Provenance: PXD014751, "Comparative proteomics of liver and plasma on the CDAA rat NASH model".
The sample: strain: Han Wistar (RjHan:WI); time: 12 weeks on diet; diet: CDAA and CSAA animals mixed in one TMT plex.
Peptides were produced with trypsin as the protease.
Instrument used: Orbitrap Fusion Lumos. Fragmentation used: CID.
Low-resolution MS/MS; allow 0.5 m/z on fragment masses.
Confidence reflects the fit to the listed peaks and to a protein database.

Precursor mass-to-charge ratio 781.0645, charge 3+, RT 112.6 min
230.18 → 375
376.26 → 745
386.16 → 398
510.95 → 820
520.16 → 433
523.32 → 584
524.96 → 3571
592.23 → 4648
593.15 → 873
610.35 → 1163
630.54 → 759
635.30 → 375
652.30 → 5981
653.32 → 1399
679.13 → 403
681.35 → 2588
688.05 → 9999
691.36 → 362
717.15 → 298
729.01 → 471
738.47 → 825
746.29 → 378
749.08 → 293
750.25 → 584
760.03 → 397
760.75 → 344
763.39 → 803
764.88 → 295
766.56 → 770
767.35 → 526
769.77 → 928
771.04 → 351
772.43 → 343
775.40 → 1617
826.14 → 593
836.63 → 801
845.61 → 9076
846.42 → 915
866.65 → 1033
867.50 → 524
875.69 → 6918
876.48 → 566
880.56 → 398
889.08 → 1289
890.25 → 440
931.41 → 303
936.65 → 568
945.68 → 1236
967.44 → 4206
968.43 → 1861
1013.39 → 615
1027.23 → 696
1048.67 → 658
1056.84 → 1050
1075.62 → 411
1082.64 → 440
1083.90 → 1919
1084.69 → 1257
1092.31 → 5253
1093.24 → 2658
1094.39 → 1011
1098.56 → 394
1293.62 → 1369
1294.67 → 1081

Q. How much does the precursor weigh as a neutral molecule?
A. 2340.172 Da, obtained as 3 × (m/z − 1.00728).

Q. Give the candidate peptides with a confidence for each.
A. (tmt)-SC(cam)DVK(tmt)PNDTVDSLYNR (confidence 99%)

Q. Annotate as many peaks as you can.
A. 524.96 b5^2+, 592.23 b3, 593.15 b3 iso1, 635.30 y5-17, 652.30 y5, 653.32 y5 iso1, 688.05 b8^2+, 691.36 b4, 738.47 b9^2+, 750.25 y6-17, 775.40 precursor-18^3+, 826.14 y12^2+, 836.63 b11-18^2+, 845.61 b11^2+, 875.69 y13^2+, 889.08 b12^2+, 945.68 b13^2+, 967.44 y8, 968.43 y8 iso1, 1027.23 b14^2+, 1048.67 b5, 1083.90 b15^2+, 1293.62 y11, 1294.67 y11 iso1

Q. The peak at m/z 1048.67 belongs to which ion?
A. The ion observed at m/z 1048.67 is b5. It represents the first 5 residues (SCDVK), charge 1+.